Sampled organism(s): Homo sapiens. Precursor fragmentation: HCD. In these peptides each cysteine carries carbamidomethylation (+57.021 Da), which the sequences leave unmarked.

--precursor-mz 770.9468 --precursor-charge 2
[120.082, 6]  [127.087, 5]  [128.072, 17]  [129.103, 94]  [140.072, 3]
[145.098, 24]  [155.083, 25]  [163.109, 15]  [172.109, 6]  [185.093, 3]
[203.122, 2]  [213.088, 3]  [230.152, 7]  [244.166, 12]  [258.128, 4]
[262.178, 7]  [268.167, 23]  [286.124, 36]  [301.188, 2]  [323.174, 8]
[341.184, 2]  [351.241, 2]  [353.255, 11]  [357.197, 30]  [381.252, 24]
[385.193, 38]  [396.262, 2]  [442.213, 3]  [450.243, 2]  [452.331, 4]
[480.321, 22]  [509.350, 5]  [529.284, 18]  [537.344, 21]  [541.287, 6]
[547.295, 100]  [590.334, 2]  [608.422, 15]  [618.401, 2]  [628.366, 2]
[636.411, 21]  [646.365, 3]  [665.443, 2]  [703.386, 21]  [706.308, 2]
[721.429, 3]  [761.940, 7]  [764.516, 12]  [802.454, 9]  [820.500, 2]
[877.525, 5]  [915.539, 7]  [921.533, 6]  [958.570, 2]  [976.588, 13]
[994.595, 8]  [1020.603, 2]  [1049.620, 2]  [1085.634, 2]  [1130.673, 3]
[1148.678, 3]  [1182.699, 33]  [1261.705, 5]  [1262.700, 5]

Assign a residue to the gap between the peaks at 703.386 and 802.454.
Difference 99.068, in line with valine (V) (residue mass 99.068).

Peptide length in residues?
15 amino acid residues.

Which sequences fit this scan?
#1 ETKPGLLVGVPGM[+15.9949]VK: 0.99

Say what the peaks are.
m/z 450.243: y4
m/z 547.295: y5 +P
m/z 646.365: y6 +V
m/z 703.386: y7 +G
m/z 802.454: y8 +V
m/z 915.539: y9 +L
m/z 1182.699: y12 +PGL
m/z 994.595: b10
m/z 1148.678: b12 +PG
m/z 129.103: y1-18
m/z 213.088: b2-18
m/z 341.184: b3-18
m/z 721.429: b7-18
m/z 820.500: b8-18
m/z 877.525: b9-18
m/z 976.588: b10-18
m/z 1130.673: b12-18
m/z 761.940: prec-18^2
m/z 268.167: internal PGL
m/z 381.252: internal PGLL
m/z 396.262: internal KPGL
m/z 480.321: internal PGLLV
m/z 537.344: internal PGLLVG

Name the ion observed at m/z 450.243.
You are looking at y4 at m/z 450.243, which corresponds to the last 4 residues (GMVK), charge 1+.

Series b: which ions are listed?
b10 and b12.